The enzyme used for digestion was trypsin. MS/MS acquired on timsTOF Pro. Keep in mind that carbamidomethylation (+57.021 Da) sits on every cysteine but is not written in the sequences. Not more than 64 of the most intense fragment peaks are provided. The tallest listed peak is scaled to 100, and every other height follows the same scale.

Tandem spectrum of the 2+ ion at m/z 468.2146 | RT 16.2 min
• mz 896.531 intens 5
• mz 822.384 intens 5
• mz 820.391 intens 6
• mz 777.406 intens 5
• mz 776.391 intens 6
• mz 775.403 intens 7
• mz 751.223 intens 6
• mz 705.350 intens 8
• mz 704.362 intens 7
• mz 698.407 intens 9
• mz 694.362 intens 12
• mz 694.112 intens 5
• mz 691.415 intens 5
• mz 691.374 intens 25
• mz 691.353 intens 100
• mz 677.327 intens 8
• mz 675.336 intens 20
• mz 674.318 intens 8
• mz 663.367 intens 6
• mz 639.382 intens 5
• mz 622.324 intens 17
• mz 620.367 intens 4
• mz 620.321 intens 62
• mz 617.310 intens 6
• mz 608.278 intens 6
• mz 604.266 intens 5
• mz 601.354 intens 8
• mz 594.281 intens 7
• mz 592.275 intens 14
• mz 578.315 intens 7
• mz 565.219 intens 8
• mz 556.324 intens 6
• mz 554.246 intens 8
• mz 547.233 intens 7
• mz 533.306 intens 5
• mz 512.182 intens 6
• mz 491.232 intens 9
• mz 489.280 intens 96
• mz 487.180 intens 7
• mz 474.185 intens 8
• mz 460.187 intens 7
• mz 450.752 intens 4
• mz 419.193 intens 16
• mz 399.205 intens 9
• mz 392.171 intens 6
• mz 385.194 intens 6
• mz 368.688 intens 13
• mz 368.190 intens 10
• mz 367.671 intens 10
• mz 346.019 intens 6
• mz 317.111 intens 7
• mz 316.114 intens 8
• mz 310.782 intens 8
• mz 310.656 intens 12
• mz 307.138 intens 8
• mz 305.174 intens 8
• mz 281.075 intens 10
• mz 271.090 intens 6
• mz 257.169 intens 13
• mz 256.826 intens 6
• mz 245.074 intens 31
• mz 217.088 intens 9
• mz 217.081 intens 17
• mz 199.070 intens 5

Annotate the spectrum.
  489.280 y4+
  620.321 y5+
  691.353 y6+
  820.391 y7+
  245.074 b2+
  316.114 b3+
  674.318 y6-NH3+
  217.081 a2+

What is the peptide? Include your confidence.
- DQ[+0.9840]AMSQVR - 0.95